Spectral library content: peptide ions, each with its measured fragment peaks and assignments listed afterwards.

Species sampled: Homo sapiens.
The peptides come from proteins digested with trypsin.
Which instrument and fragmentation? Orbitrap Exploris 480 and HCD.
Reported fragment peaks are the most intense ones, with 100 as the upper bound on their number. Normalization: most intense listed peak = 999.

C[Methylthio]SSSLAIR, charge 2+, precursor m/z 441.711
- 110.071 | 103
- 111.055 | 23
- 114.055 | 31
- 116.017 | 14
- 117.102 | 17
- 120.080 | 117
- 122.009 | 418 a1+
- 129.066 | 49
- 129.102 | 34
- 133.043 | 30
- 136.075 | 45
- 142.050 | 24
- 147.076 | 82 internal SS-CO
- 150.004 | 36
- 155.081 | 24
- 155.118 | 13
- 157.060 | 52 internal SS-H2O
- 157.134 | 27 internal LA-CO
- 158.092 | 43 y1-NH3+
- 159.076 | 54
- 161.038 | 188
- 161.053 | 14
- 164.019 | 162
- 171.022 | 46
- 173.128 | 46 internal SL-CO
- 175.071 | 64 internal SS
- 175.119 | 300 y1+
- 183.077 | 14
- 185.129 | 32 internal LA
- 187.072 | 32
- 189.033 | 65
- 191.030 | 17
- 192.015 | 19
- 201.123 | 26 internal SL
- 209.041 | 608 a2+
- 209.067 | 18
- 211.071 | 14
- 219.025 | 121 b2-H2O+
- 220.010 | 38
- 226.081 | 15
- 228.136 | 13
- 236.665 | 16 y4++
- 237.036 | 210 b2+
- 242.150 | 14
- 244.093 | 21
- 252.135 | 25
- 255.145 | 15
- 270.145 | 80 internal SSL-H2O
- 271.176 | 70 y2-NH3+
- 272.171 | 57
- 280.094 | 14
- 286.139 | 13
- 288.047 | 33
- 288.157 | 27 internal SSL
- 288.203 | 123 y2+
- 305.688 | 36
- 306.057 | 89 b3-H2O+
- 314.692 | 56 y6-H2O++
- 324.203 | 15
- 342.215 | 42 y3-NH3+
- 349.204 | 26
- 359.192 | 34 internal SSLA
- 359.240 | 559 y3+
- 372.207 | 20
- 374.199 | 28
- 374.694 | 14
- 375.076 | 18
- 376.211 | 21
- 380.200 | 15
- 389.204 | 37
- 389.698 | 15
- 395.709 | 20
- 396.212 | 23
- 401.209 | 16
- 402.211 | 37
- 404.218 | 19
- 408.704 | 91
- 410.218 | 32
- 410.714 | 17
- 411.217 | 74
- 419.219 | 44
- 423.216 | 16
- 432.224 | 53
- 472.324 | 364 y4+
- 510.247 | 28
- 541.345 | 29 y5-H2O+
- 556.297 | 17
- 559.356 | 514 y5+
- 610.370 | 35
- 628.377 | 44 y6-H2O+
- 632.286 | 15
- 646.388 | 999 y6+
- 653.351 | 126
- 656.374 | 15
- 667.809 | 13
- 697.400 | 53
- 715.412 | 51 y7-H2O+
- 733.419 | 337 y7+
- 743.410 | 38
- 790.418 | 14
ID confidence: confident, 99%